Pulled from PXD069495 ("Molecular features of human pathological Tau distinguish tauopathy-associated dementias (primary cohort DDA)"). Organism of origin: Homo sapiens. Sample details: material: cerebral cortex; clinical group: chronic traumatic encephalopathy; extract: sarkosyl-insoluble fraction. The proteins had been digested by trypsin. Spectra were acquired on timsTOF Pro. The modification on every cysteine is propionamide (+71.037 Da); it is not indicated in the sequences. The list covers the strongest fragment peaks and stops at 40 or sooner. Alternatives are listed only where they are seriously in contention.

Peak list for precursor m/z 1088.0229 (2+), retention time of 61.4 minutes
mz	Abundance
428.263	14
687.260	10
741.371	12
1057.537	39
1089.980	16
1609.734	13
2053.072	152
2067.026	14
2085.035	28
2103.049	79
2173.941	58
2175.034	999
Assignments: {"687.260": "b5", "2175.034": "prec"}
First choice: CEVM(ox)HGIEDSEATLEVVVK (tentative)
Measured neutral mass: 2174.031 Da